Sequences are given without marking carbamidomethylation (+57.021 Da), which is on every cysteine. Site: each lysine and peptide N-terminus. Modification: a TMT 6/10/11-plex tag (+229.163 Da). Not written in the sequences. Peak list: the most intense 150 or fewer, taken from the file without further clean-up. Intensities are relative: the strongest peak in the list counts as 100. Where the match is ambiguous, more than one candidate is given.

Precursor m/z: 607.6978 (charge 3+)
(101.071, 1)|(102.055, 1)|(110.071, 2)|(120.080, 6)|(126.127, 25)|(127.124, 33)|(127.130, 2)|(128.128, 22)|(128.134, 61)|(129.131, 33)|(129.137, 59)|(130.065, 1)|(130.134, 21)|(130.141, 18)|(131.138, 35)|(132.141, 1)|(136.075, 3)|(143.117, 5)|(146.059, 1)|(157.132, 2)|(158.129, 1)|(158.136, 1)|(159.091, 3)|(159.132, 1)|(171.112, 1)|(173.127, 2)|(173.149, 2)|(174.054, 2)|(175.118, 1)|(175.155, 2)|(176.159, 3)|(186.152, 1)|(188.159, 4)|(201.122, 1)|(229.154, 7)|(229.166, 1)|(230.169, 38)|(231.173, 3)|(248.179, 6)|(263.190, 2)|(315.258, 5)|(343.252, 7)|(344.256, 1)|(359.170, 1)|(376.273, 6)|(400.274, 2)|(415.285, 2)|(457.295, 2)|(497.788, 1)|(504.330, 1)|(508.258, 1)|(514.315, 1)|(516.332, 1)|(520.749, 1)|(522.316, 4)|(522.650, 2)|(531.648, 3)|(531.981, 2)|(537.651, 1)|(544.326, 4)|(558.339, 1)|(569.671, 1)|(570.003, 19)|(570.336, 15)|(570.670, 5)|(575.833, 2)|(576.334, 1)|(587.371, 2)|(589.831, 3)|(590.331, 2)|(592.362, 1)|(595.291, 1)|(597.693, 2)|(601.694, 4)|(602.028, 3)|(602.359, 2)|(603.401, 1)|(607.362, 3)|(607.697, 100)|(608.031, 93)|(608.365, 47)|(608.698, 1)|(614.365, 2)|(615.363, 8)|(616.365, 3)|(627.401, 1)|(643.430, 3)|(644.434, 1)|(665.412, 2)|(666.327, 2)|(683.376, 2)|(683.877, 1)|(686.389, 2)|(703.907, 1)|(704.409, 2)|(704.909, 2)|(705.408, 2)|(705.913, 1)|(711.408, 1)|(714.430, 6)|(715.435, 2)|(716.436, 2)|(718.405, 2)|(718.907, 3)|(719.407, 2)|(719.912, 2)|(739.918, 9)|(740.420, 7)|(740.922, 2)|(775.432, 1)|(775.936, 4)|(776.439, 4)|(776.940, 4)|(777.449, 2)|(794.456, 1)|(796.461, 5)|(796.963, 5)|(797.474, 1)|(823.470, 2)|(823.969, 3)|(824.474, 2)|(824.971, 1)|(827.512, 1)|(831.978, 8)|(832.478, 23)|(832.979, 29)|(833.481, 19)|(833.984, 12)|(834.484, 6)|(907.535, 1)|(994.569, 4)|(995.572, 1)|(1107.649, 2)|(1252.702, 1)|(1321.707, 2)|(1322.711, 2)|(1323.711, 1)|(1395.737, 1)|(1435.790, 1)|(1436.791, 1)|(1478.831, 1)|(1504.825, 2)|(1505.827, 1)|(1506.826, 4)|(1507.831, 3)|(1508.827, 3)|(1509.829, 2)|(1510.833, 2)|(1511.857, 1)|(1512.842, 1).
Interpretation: LGGSAVISLEGKPL and a sodium ion in place of a proton (+21.982 Da), position not fixed by the fragments
Est. probability: 0.90
From protein: Cofilin-1 (Cfl1, P18760); Residues: 153-166; Taxon: Mus musculus; Neutral mass: 1820.072 Da
Peak labels: 126.127 reporter | 127.124 reporter | 127.130 reporter | 128.128 reporter | 128.134 reporter | 129.131 reporter | 129.137 reporter | 130.134 reporter | 130.141 reporter | 131.138 reporter | 132.141 reporter iso1 | 229.154 y2 | 230.169 whole tag | 231.173 whole tag iso1 | 315.258 a1 | 343.252 b1 | 344.256 b1 iso1 | 400.274 b2 | 457.295 b3 | 497.788 y7 2+ | 516.332 a4 | 544.326 b4 | 587.371 a5 | 601.694 precursor-H2O 3+ | 602.028 precursor-H2O 3+ iso1 | 602.359 precursor-H2O 3+ iso2 | 607.697 precursor 3+ | 608.031 precursor 3+ iso1 | 608.365 precursor 3+ iso2 | 608.698 precursor 3+ iso3 | 615.363 b5 | 616.365 b5 iso1 | 643.430 y4 | 644.434 y4 iso1 | 711.408 y12 2+ | 714.430 b6 | 715.435 b6 iso1 | 716.436 b6 iso2 | 739.918 y13 2+ | 740.420 y13 2+ iso1 | 740.922 y13 2+ iso2 | 794.456 y5 | 827.512 b7 | 907.535 y6 | 994.569 y7 | 995.572 y7 iso1 | 1107.649 y8 | 1478.831 y13

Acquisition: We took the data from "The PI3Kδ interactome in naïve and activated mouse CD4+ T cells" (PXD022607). The sample was sourced from Mus musculus. The sample: material: CD4+ T cell blasts; extract: streptavidin affinity purification; mixed: p110δ-AviTag vs control pull-down, unstimulated vs TCR-stimulated. Digest: trypsin. Run on Q Exactive Plus, fragmented with HCD.